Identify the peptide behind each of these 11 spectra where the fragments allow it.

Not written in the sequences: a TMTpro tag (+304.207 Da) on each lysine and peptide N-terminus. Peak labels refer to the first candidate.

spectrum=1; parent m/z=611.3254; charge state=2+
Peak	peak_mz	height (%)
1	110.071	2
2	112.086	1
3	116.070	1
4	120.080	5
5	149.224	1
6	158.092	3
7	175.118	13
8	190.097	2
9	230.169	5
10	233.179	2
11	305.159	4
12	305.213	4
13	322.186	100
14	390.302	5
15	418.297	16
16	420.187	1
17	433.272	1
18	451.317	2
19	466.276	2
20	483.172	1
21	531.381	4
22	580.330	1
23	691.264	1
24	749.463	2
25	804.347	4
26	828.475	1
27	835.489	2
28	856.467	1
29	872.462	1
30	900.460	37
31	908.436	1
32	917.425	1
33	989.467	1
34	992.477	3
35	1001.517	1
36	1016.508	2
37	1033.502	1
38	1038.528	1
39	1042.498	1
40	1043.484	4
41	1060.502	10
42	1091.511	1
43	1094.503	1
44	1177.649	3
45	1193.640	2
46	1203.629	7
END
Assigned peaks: none
Ranking: unknown
Measured neutral mass: 1220.636 Da

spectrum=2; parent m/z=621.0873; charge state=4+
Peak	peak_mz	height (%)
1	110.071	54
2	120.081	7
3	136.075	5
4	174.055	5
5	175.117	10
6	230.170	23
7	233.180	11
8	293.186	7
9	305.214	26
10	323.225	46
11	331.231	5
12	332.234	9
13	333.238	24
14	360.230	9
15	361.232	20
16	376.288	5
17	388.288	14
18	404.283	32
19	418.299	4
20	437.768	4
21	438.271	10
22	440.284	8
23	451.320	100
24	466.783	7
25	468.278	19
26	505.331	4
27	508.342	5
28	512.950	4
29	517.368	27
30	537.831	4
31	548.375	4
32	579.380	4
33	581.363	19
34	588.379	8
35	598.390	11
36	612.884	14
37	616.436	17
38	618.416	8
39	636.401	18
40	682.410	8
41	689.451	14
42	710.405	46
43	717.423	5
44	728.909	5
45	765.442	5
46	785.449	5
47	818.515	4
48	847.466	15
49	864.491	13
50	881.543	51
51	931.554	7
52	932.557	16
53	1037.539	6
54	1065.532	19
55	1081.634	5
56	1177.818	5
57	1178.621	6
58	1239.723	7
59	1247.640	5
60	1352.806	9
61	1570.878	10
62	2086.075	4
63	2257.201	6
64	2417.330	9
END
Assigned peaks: none
Ranking: no confident match
Measured neutral mass: 2480.320 Da

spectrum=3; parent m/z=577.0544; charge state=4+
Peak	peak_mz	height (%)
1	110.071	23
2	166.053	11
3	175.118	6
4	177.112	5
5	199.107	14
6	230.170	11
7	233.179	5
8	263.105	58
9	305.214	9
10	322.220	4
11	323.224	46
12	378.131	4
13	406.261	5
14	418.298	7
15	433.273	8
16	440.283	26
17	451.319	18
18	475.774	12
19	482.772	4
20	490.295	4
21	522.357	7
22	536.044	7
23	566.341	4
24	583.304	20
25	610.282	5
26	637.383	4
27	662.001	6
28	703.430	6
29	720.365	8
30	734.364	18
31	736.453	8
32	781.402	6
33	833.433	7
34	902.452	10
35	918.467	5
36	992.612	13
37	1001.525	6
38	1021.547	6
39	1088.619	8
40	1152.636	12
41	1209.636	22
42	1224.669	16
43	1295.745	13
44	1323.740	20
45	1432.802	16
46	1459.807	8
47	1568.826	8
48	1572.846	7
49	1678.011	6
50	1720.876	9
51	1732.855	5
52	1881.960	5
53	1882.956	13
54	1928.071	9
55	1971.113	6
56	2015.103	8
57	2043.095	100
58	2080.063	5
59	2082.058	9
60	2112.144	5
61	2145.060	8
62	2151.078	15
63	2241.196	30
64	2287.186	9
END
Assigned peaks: none
Ranking: unassigned
Measured neutral mass: 2304.188 Da

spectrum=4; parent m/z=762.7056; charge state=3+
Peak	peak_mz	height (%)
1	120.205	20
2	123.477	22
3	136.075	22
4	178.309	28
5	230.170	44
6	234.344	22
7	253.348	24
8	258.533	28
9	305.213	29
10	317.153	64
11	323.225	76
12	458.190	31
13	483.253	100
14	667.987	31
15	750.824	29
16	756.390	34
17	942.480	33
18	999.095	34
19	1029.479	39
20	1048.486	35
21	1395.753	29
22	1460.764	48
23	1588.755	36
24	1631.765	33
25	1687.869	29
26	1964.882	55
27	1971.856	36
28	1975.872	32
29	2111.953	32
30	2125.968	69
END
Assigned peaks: none
Ranking: unidentified
Measured neutral mass: 2285.095 Da

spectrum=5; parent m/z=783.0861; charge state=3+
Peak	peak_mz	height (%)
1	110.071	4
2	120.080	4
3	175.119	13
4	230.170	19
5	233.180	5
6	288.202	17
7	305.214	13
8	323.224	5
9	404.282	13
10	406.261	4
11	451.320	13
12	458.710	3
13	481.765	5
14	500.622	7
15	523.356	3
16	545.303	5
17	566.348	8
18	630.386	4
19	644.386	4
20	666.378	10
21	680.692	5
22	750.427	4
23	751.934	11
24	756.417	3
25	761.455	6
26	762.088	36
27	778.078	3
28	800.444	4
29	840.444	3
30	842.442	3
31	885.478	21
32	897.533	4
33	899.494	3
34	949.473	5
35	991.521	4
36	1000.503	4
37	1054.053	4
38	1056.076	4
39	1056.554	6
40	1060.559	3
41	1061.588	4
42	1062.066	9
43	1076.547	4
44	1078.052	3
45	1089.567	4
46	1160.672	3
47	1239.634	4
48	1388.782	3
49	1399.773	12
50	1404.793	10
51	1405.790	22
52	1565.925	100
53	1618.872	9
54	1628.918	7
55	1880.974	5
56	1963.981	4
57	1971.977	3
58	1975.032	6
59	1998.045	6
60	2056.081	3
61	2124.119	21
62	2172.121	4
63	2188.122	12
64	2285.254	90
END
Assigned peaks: none
Ranking: unassigned
Measured neutral mass: 2346.236 Da

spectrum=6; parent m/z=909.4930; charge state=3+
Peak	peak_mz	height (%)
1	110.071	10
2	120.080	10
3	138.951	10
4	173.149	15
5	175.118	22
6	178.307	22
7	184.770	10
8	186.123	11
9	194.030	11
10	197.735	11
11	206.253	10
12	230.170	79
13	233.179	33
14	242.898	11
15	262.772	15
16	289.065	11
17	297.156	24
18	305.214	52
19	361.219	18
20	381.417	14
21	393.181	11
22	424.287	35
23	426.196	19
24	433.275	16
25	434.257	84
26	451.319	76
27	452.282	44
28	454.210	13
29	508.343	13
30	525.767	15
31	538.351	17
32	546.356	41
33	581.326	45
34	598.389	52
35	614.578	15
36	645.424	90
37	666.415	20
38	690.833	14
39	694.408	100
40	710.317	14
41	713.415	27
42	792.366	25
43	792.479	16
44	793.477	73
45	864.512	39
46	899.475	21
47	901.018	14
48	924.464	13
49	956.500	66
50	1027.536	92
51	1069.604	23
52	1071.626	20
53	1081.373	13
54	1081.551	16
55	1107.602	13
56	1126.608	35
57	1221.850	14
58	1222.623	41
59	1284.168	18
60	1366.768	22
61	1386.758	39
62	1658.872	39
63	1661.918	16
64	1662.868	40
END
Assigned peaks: none
Ranking: no confident match
Measured neutral mass: 2725.457 Da

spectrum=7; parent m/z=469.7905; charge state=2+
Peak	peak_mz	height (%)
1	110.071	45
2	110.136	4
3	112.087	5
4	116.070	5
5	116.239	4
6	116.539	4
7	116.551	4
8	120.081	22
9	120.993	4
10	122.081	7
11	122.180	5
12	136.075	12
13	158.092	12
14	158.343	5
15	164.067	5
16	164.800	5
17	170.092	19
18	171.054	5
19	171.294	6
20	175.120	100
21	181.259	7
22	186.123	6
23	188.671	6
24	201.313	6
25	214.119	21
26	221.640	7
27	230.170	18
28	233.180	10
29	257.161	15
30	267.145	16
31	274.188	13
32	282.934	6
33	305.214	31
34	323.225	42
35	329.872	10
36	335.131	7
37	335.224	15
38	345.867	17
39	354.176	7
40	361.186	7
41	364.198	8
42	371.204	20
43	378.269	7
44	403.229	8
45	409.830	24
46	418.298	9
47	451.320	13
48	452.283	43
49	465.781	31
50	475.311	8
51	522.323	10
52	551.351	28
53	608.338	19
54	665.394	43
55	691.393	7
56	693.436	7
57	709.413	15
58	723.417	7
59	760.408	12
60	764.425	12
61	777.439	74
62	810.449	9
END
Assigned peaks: none
Ranking: no confident match
Measured neutral mass: 937.566 Da

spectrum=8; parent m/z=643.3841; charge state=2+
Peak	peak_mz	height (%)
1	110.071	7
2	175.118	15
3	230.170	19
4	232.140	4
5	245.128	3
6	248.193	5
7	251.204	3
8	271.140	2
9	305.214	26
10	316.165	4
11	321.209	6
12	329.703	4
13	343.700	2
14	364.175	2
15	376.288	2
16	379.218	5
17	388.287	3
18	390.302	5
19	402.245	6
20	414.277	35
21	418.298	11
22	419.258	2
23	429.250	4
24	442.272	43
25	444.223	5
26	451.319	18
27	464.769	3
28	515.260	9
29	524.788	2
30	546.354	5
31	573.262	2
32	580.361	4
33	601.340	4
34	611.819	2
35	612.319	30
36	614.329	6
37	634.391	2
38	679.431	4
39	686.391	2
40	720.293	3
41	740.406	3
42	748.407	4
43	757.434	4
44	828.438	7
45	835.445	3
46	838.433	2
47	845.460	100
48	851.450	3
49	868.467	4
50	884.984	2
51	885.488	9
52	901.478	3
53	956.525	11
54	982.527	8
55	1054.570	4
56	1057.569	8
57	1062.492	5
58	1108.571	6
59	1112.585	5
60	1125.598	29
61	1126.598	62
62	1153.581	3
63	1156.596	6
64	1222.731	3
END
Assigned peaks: none
Ranking: not identified
Measured neutral mass: 1284.754 Da

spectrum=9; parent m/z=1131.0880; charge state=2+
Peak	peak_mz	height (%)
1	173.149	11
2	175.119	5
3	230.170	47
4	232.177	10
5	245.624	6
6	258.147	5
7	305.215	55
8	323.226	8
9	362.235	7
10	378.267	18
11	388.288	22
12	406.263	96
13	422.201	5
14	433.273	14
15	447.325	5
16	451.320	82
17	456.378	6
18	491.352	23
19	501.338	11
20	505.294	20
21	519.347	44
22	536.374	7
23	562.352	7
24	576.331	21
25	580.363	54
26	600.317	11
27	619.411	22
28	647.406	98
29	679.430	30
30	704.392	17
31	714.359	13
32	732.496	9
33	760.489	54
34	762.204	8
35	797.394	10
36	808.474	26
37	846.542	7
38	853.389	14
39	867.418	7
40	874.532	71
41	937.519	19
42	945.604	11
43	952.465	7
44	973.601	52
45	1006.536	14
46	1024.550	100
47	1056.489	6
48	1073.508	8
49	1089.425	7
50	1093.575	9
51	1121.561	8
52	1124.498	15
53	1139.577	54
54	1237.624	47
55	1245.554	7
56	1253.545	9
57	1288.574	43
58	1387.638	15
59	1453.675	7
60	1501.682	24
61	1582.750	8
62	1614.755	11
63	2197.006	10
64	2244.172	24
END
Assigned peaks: none
Ranking: unidentified
Measured neutral mass: 2260.161 Da

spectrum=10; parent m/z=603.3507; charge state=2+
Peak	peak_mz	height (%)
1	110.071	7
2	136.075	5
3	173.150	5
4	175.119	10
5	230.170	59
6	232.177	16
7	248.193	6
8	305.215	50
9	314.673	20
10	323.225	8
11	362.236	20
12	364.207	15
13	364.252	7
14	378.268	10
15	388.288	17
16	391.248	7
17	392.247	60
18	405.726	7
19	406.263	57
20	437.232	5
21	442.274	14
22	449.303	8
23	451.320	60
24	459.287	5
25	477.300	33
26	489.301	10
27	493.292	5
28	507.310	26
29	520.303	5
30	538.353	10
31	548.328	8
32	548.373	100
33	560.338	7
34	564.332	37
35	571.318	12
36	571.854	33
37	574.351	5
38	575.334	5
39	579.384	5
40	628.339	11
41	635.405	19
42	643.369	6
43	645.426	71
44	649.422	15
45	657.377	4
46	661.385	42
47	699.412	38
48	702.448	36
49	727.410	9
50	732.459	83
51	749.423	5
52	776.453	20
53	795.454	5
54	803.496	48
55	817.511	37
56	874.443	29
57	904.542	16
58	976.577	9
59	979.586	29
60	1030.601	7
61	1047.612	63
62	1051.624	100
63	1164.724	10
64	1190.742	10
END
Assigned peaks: none
Ranking: no reliable match
Measured neutral mass: 1204.687 Da

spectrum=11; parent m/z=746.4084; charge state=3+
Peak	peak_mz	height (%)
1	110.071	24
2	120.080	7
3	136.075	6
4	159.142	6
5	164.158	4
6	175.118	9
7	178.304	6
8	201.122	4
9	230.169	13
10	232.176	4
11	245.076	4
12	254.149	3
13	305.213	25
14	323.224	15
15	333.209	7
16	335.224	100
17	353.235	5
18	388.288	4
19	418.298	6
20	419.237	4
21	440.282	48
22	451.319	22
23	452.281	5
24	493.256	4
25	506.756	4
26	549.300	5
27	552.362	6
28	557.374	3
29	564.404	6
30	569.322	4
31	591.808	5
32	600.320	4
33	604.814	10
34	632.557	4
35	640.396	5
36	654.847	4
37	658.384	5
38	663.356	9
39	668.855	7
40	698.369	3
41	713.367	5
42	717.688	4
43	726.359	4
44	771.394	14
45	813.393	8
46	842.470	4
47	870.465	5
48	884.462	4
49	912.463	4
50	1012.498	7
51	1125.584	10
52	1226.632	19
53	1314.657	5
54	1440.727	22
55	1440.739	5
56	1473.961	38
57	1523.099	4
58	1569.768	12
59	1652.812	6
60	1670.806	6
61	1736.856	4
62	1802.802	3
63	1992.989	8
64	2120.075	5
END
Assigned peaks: none
Ranking: none found
Measured neutral mass: 2236.203 Da

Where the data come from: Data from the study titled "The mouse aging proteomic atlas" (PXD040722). Sampled organism(s): Mus musculus. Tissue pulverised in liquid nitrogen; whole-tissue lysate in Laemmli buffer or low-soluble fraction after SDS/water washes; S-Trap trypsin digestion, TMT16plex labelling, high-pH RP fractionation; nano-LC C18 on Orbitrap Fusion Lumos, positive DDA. The proteins were cleaved with trypsin. MS/MS acquired on Orbitrap Fusion Lumos.